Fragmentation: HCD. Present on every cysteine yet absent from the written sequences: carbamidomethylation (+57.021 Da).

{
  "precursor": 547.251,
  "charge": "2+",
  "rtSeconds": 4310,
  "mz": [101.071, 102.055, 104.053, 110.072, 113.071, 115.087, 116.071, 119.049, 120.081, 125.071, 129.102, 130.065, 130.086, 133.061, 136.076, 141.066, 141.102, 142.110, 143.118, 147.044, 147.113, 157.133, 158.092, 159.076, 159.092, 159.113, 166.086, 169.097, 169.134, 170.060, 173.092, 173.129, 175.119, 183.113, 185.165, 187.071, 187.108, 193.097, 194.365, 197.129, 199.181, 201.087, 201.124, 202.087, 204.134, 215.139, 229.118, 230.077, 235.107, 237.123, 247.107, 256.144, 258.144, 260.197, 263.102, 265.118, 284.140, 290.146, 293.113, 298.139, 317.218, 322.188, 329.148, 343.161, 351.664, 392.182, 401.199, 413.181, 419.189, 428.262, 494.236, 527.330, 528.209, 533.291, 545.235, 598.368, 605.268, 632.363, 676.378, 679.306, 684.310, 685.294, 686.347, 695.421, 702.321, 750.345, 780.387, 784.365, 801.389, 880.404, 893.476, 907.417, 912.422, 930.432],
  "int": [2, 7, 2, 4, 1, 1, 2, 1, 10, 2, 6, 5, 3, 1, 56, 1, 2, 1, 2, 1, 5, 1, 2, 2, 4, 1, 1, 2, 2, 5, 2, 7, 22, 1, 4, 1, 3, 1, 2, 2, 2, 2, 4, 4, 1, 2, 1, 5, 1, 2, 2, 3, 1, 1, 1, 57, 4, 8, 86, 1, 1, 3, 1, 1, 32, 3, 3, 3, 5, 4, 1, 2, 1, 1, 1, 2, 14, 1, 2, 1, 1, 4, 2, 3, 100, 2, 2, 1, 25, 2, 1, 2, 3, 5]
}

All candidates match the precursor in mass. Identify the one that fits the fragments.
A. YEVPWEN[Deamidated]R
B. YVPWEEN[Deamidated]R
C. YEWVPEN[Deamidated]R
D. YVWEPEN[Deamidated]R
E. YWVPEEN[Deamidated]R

Which one? A, YEVPWEN[Deamidated]R. For the b and y ions, the match counts are 11 for A, 4 for B, 7 for C, 4 for D and 4 for E.

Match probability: 99%
Peak labels:
immonium E: 102.06
immonium Y: 136.08
y_1-NH3: 158.09
immonium W: 159.09
int VP-CO: 169.13
y_1: 175.12
int VP: 197.13
int EV-CO: 201.12
int EV: 229.12
int PW-CO: 256.14
a_2: 265.12
int PW: 284.14
y_2: 290.15
b_2: 293.11
y_5++: 351.66
b_3: 392.18
y_6++: 401.20
int PWE: 413.18
y_3: 419.19
int PWEN[Deamidated]: 528.21
y_4: 605.27
y_5-H2O: 684.31
y_5-NH3: 685.29
y_5: 702.32
y_6-NH3: 784.37
y_6: 801.39
y_7-H2O: 912.42
y_7: 930.43